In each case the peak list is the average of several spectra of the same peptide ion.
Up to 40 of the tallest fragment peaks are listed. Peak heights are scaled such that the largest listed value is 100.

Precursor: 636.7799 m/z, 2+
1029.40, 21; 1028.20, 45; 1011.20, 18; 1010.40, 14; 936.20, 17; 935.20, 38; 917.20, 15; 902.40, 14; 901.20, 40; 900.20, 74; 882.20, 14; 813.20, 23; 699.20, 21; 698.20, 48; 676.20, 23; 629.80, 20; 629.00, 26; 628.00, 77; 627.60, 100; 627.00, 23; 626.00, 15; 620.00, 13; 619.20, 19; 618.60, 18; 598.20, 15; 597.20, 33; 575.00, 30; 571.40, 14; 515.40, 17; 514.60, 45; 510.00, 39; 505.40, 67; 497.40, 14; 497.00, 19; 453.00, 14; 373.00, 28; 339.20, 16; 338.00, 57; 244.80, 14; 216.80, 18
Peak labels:
* 338.00 = y(2)+ +YR
* 453.00 = y(3)+ +D
* 510.00 = y(4)+ +G
* 597.20 = y(5)+ +S
* 698.20 = y(6)+ +T
* 813.20 = y(7)+ +D
* 900.20 = y(8)+ +S
* 1028.20 = y(9)+ +Q
* 514.60 = y(9)++
* 571.40 = y(10)++ +I
* 244.80 = b(2)+ +MI
* 373.00 = b(3)+ +Q
* 575.00 = b(5)+ +SD
* 676.20 = b(6)+ +T
* 935.20 = b(9)+ +SGD
* 882.20 = y(8)-H2O+
* 1011.20 = y(9)-NH3+
* 917.20 = b(9)-H2O+
* 216.80 = a(2)+
* 627.60 = p-H2O++
* 598.20 = y(5)+ isotope
* 699.20 = y(6)+ isotope
* 901.20 = y(8)+ isotope
* 936.20 = b(9)+ isotope
Ranking:
1) MIQSDTSGDYR, high
Calculated mass: 1271.5452 Da; Intensity explained: 67%; Bond coverage: 9 of 10

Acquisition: The sample under study is from Danio rerio. Fragmentation used: CID. Fragment tolerance: 0.5 m/z.